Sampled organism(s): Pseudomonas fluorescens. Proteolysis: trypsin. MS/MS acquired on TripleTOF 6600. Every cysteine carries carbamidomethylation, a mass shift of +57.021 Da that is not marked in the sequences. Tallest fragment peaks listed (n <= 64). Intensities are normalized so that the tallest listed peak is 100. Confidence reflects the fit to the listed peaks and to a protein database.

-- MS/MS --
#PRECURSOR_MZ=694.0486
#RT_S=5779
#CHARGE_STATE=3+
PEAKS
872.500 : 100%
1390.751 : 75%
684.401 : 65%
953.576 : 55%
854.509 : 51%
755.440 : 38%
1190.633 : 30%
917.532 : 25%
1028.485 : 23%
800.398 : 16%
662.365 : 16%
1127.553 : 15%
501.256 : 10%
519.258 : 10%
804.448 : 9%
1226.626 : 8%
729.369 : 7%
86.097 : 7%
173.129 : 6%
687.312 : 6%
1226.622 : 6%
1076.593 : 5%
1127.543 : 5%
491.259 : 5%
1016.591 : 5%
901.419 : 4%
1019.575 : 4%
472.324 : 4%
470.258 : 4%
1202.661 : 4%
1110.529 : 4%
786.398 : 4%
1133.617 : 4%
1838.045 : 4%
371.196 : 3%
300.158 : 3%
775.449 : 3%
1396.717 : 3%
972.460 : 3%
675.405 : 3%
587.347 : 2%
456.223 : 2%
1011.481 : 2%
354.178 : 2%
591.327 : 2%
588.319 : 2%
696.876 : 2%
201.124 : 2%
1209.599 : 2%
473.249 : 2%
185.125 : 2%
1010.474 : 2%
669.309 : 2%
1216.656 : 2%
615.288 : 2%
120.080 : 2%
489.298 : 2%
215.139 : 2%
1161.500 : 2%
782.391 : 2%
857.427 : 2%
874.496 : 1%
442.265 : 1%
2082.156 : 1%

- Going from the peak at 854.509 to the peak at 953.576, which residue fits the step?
  The gap equals 99.067 and corresponds to valine (V), which has a residue mass of 99.068.

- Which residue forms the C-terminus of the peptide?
  R, arginine.

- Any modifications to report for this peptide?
  No reportable modification.

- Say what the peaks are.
  472.324: y4; 587.347: y5; 684.401: y6; 755.440: y7; 854.509: y8; 953.576: y9; 687.312: b6; 800.398: b7; 857.427: b8; 1028.485: b10; 1127.553: b11; 1226.622: b12; 1396.717: b14; 669.309: b6-18; 782.391: b7-18; 1010.474: b10-18; 1110.529: b11-17; 1209.599: b12-17; 86.097: imm(L/I); 1011.481: b10-18 13C

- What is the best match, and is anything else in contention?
  1) EGVQCLIGNGVVVAPDALLR (99%)

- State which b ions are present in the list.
  b6, b7, b8, b10, b11, b12 and b14.